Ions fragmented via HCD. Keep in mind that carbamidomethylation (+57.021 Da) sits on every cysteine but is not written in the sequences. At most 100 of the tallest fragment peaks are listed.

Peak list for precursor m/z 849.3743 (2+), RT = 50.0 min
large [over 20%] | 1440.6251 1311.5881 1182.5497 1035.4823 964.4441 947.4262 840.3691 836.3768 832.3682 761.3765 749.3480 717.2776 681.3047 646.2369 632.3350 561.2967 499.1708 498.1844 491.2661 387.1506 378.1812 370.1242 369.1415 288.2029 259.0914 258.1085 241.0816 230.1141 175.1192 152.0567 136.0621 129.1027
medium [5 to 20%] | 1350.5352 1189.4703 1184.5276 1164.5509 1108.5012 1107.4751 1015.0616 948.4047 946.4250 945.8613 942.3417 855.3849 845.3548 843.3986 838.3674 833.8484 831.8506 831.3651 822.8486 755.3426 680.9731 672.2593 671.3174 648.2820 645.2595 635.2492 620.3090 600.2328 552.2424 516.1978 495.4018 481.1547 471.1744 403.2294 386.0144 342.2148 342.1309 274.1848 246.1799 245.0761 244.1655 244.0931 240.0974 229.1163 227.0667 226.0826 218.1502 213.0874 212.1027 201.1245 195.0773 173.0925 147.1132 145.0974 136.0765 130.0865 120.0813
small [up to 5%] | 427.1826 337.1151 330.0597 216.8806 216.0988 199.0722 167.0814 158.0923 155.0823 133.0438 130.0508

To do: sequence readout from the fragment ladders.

Precursor m/z 849.3743 at 2+ works out to 1696.734 Da neutral mass.

Here is the y series, read from the C-terminus and starting from water plus a proton (19.018):
y1 147.1132: +128.0954 = K
y2 218.1502: +71.0370 = A
y3 378.1812: +160.0310 = C(+57.02)
y4 491.2661: +113.0849 = L/I
y5 620.3090: +129.0429 = E
y6 749.3480: +129.0390 = E
y7 836.3768: +87.0288 = S
y8 964.4441: +128.0673 = Q
y9 1035.4823: +71.0382 = A
y10 1182.5497: +147.0674 = F
y11 1311.5881: +129.0384 = E
y12 1440.6251: +129.0370 = E
Delta (MH+ - last y): 257.12 = a gap that may be A + W, or E + Q (this step gives no order)

b series, N-terminal end first, starting from the mass of a proton (1.007):
b2 258.1085: +257.1012 = a gap that may be A + W, or C(+57.02) + P, or E + Q (this step gives no order)
b3 387.1506: +129.0421 = E
b4 516.1978: +129.0472 = E

Partial sequence: <gap 257.1012>EEFAQSEELCAK. Read L as L or I.

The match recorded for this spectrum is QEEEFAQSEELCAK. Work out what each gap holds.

257.1012 Da is QE, whose residues add up to 257.101.
Total: 1696.725 Da calculated, 1696.734 Da from the precursor.

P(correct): 99%
Ions assigned: {"120.08": "imm. F", "129.10": "y1-H2O", "130.09": "y1-NH3", "133.04": "imm. C(cam)", "147.11": "y1", "201.12": "y2-NH3", "216.10": "int(QS)", "218.15": "y2", "230.11": "a2", "240.10": "b2-H2O", "241.08": "b2-NH3", "258.11": "b2", "259.09": "int(EE)", "369.14": "b3-H2O", "370.12": "b3-NH3", "378.18": "y3", "387.15": "b3", "491.27": "y4", "498.18": "b4-H2O", "499.17": "b4-NH3", "516.20": "b4", "620.31": "y5", "645.26": "b5-H2O", "646.24": "b5-NH3", "717.28": "b6-NH3", "749.35": "y6", "836.38": "y7", "840.37": "prec-H2O²⁺", "946.43": "y8-H2O", "947.43": "y8-NH3", "964.44": "y8", "1035.48": "y9", "1164.55": "y10-H2O", "1182.55": "y10", "1189.47": "b10-H2O", "1311.59": "y11", "1440.63": "y12"}